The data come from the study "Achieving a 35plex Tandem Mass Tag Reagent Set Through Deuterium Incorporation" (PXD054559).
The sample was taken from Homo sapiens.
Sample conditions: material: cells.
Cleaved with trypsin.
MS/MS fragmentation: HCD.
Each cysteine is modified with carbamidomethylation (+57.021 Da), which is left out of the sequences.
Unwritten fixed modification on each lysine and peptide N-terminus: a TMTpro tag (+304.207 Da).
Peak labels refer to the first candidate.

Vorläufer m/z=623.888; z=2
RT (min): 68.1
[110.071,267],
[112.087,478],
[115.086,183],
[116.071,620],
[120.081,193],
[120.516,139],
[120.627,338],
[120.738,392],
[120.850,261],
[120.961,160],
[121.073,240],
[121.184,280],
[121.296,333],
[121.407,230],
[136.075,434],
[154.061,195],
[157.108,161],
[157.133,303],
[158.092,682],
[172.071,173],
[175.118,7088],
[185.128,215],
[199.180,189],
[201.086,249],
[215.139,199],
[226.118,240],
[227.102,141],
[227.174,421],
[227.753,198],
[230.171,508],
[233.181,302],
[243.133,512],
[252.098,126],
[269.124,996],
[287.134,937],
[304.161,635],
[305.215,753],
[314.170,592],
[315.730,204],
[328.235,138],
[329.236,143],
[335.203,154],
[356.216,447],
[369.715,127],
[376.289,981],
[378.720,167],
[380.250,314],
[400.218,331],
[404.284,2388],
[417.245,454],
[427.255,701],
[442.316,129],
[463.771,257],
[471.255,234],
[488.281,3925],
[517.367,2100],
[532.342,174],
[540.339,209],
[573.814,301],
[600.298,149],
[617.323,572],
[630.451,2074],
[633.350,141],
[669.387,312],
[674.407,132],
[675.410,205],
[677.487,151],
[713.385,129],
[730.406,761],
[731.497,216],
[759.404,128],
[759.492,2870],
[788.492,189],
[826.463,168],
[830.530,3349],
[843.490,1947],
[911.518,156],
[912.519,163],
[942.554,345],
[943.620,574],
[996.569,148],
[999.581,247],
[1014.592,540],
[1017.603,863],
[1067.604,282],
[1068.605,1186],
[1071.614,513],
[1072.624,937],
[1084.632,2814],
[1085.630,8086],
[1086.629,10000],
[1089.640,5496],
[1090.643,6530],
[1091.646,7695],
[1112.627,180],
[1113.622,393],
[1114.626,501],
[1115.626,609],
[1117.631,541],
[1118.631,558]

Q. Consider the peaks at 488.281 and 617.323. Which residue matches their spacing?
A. The separation is 129.042, consistent with glutamate (E) at residue mass 129.043.

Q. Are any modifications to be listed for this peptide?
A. No, none.

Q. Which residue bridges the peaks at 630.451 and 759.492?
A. The observed gap, 129.041, agrees with the residue mass of glutamate (E), 129.043.

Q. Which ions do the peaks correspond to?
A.
mz,ion
112.087,imm. R-NH3
157.108,y1-H2O
158.092,y1-NH3
175.118,y1
287.134,y2-NH3
304.161,y2
305.215,tag ion
314.170,internal LEA
356.216,internal LLE
376.289,a1
400.218,y3-NH3
404.284,b1
417.245,y3
427.255,internal LLEA
471.255,y4-NH3
488.281,y4
517.367,b2
600.298,y5-NH3
617.323,y5
630.451,b3
713.385,y6-NH3
730.406,y6
731.497,a4
759.492,b4
826.463,y7-NH3
830.530,b5
843.490,y7
943.620,b6

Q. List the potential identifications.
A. VLLEAIER
Conf.: 99%

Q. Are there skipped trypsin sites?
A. None present.

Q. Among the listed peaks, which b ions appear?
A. b1, b2, b3, b4, b5 and b6.

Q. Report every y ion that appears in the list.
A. y1, y2, y3, y4, y5, y6 and y7.